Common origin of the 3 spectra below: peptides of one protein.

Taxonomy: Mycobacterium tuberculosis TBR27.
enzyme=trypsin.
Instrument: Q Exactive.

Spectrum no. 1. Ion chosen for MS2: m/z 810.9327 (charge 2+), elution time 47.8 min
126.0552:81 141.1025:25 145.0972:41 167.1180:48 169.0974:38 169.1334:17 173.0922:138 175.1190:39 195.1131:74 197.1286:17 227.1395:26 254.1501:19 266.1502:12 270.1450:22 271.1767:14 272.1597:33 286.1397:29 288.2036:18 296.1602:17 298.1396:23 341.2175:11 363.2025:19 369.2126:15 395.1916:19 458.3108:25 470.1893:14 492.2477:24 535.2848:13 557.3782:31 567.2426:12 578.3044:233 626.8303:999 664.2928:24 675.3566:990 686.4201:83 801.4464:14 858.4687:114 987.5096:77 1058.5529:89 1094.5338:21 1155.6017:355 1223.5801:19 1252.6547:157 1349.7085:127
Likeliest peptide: TAVPPPAEGDEVAVLR
Chance of being right: 99%
Interpreted peaks:
- int. PA-CO, 141.1025
- a2, 145.0972
- int. PP-CO, 167.1180
- int. PA, 169.0974
- int. VP-CO, 169.1334
- b2, 173.0922
- y1, 175.1190
- int. PP, 195.1131
- int. VP, 197.1286
- b3-H2O, 254.1501
- int. PPA, 266.1502
- y2-NH3, 271.1767
- b3, 272.1597
- y2, 288.2036
- int. PAE, 298.1396
- a4, 341.2175
- int. PPPA, 363.2025
- b4, 369.2126
- int. PPAE, 395.1916
- y4, 458.3108
- int. PAEGD, 470.1893
- int. PPPAE, 492.2477
- y5, 557.3782
- int. PPAEGD, 567.2426
- y11++, 578.3044
- y12++, 626.8303
- y13++, 675.3566
- y6, 686.4201
- y7, 801.4464
- y8, 858.4687
- y9, 987.5096
- y10, 1058.5529
- y11, 1155.6017
- y12, 1252.6547
- y13, 1349.7085

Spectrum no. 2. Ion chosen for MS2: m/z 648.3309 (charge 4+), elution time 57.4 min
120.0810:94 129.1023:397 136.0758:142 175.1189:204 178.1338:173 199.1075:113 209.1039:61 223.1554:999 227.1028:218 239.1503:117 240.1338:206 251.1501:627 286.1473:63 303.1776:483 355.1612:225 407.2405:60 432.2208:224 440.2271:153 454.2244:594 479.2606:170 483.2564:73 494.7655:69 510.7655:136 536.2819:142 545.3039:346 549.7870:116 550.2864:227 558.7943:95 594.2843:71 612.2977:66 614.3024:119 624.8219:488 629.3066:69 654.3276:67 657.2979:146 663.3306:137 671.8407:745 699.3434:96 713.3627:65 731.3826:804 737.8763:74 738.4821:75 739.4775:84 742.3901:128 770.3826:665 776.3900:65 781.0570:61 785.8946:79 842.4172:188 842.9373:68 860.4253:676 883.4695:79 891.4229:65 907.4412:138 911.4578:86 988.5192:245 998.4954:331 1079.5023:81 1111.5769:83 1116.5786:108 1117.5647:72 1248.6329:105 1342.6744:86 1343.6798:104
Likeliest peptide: HIGVEYAHILDPEQKEWLEQR
Chance of being right: 99%
Interpreted peaks:
- immonium Y, 136.0758
- y1, 175.1189
- int. PE-CO, 199.1075
- int. AH, 209.1039
- a2, 223.1554
- int. PE, 227.1028
- b2, 251.1501
- y2-NH3, 286.1473
- y2, 303.1776
- int. PEQ, 355.1612
- b4, 407.2405
- y3, 432.2208
- b8++, 454.2244
- int. HILD, 479.2606
- int. PEQK, 483.2564
- y7++, 494.7655
- b9++, 510.7655
- b5, 536.2819
- y4, 545.3039
- y8-H2O++, 549.7870
- y8++, 558.7943
- int. PEQKE, 612.2977
- b11++, 624.8219
- y10-NH3++, 663.3306
- y10++, 671.8407
- b6, 699.3434
- y5, 731.3826
- b13++, 737.8763
- a7, 742.3901
- b7, 770.3826
- y12++, 785.8946
- y6, 860.4253
- b8, 907.4412
- y7, 988.5192
- y8, 1116.5786
- y8 isotope, 1117.5647
- b11, 1248.6329
- y10, 1342.6744
- y10 isotope, 1343.6798

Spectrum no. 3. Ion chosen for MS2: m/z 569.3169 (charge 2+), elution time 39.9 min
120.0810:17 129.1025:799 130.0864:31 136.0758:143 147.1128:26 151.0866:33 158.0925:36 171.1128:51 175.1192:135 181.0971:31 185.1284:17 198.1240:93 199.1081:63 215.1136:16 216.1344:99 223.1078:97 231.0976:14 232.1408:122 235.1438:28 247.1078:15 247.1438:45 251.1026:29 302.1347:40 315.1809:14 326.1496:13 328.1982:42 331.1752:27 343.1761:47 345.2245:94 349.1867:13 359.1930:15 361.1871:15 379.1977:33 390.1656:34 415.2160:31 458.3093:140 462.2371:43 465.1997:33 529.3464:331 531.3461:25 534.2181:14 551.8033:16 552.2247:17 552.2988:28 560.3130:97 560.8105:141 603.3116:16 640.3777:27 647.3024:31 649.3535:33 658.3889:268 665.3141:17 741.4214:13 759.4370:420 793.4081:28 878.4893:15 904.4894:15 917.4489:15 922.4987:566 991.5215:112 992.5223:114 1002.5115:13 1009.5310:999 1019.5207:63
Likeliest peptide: KSYTEALIGR
Chance of being right: 99%
Interpreted peaks:
- immonium Y, 136.0758
- y1-NH3, 158.0925
- int. IG, 171.1128
- y1, 175.1192
- int. AL, 185.1284
- b2-H2O, 198.1240
- b2-NH3, 199.1081
- y2-NH3, 215.1136
- b2, 216.1344
- int. SY-CO, 223.1078
- int. TE, 231.0976
- y2, 232.1408
- int. SY, 251.1026
- int. TEA, 302.1347
- y3-NH3, 328.1982
- y3, 345.2245
- b3-H2O, 361.1871
- b3, 379.1977
- int. TEAL, 415.2160
- y4, 458.3093
- b4-H2O, 462.2371
- int. YTEA, 465.1997
- y5, 529.3464
- parent-H2O++, 560.3130
- y6-H2O, 640.3777
- y6, 658.3889
- y7-H2O, 741.4214
- y7, 759.4370
- b7, 793.4081
- y8-H2O, 904.4894
- y8, 922.4987
- y9-H2O, 991.5215
- y9-H2O isotope, 992.5223
- y9, 1009.5310

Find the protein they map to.
Multifunctional 2-oxoglutarate metabolism enzyme (kgd, P9WIS5).

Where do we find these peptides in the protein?
TAVPPPAEGDEVAVLR (93-108), HIGVEYAHILDPEQKEWLEQR (448-468), KSYTEALIGR (776-785).

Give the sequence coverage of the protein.
The covered part amounts to 47 of 1231 residues (4%).